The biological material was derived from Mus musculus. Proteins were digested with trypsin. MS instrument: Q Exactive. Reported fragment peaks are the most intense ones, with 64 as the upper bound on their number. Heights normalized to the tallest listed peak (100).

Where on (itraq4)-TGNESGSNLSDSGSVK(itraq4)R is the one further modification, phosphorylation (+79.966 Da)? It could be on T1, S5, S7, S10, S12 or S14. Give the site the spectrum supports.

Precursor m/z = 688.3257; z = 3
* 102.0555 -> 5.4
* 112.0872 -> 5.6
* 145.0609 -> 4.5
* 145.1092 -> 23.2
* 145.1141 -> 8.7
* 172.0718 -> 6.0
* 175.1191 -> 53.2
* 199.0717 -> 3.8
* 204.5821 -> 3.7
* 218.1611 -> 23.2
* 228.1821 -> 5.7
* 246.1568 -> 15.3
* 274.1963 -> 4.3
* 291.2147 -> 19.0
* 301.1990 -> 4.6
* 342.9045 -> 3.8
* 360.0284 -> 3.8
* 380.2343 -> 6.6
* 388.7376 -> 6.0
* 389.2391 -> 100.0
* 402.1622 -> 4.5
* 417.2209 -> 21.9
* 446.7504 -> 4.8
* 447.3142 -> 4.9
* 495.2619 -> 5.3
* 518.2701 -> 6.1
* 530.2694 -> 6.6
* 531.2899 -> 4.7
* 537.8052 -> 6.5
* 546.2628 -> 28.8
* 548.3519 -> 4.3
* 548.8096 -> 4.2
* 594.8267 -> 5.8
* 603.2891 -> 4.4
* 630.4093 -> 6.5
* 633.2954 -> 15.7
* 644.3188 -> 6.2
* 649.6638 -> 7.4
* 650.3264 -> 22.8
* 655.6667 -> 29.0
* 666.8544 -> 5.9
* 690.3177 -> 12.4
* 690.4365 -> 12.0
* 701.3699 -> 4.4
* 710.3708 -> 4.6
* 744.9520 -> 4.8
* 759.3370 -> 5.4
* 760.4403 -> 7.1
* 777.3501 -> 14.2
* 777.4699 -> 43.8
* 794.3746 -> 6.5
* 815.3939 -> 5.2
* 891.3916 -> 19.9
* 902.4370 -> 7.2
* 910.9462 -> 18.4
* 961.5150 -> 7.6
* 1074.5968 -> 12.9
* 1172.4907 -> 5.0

The modified residue is S10: (itraq4)-TGNESGSNLS(ph)DSGSVK(itraq4)R. Ion(s) y6 2+ at 389.2391, y7 2+ at 446.7504 and y6 at 777.4699: match for S10, no match for S12. The assignment to S10 agrees with b7 at 777.3501 and b8 at 891.3916, while the assignment to S7 does not. y6 2+ at 389.2391, y5 at 690.4365 and y6 at 777.4699 can be matched with the modification on S10, but not with it on S14.

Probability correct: 99%
Peak assignments:
102.0555: E immonium
112.0872: R-NH3 immonium
145.0609: int SG
145.1092: cleaved tag
172.0718: int GN
175.1191: y1
218.1611: a1
246.1568: b1
380.2343: y6-H2O 2+
389.2391: y6 2+
417.2209: b3
446.7504: y7 2+
447.3142: y2
518.2701: a4
537.8052: y9-H3PO4 2+
546.2628: b4
594.8267: y10-H3PO4 2+
633.2954: b5
655.6667: prec-H3PO4 3+
666.8544: y12-H3PO4 2+
690.3177: b6
690.4365: y5
710.3708: y13-H3PO4 2+
759.3370: b7-H2O
760.4403: y6-NH3
777.3501: b7
777.4699: y6
891.3916: b8
961.5150: y8-H3PO4
1074.5968: y9-H3PO4